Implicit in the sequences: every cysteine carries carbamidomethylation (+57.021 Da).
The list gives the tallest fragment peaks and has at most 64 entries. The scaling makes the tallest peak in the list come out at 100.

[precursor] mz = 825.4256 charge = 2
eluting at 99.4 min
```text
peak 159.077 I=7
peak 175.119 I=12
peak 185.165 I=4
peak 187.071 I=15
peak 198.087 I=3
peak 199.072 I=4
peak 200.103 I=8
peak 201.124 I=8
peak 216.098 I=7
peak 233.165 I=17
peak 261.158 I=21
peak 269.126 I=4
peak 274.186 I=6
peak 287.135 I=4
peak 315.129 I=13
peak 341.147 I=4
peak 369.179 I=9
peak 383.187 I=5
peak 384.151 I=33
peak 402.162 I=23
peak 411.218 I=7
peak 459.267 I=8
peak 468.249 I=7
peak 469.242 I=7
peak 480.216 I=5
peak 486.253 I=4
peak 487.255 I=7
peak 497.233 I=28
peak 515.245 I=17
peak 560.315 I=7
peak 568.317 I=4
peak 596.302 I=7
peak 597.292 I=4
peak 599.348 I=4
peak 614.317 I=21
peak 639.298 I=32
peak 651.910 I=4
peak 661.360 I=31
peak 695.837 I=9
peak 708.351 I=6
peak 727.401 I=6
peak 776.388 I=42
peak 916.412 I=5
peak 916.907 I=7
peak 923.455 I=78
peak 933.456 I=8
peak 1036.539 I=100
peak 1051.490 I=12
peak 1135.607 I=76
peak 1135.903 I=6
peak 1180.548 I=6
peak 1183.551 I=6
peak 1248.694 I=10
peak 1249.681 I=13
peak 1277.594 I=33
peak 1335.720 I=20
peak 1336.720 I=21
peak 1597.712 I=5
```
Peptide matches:
1. DAQSLVLFDTTGQVR	near certain
Chemical formula: C71H116N20O25 | Bond coverage: 12 of 14 | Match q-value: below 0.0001 | Residues the ladder does not order: D1-A2, G12-Q13
Peak labels:
175.12: y1
274.19: y2
459.27: y4
560.32: y5
661.36: y6
776.39: y7
923.46: y8
1036.54: y9
1135.61: y10
1248.69: y11
1335.72: y12
187.07: b2
315.13: b3
402.16: b4
515.25: b5
614.32: b6
727.40: b7
384.15: b4-H2O
497.23: b5-H2O
596.30: b6-H2O
597.29: b6-NH3
159.08: a2
287.14: a3
198.09: int QS-H2O
200.10: int AQ
201.12: int SL
216.10: int QS
233.17: int LF-CO
261.16: int LF
1336.72: y12 iso1

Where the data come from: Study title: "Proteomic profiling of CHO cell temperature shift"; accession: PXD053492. The sample was sourced from Cricetulus griseus. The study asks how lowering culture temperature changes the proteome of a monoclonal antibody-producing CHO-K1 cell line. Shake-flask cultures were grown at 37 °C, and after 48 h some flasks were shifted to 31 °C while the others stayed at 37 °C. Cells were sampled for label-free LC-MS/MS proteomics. Recorded for this sample: strain: CHO-K1 (monoclonal antibody producing); material: cells; medium: SFM-II; treatment: 37 °C (no shift). Digest: trypsin. The instrument was Orbitrap Eclipse, and the fragmentation method was HCD.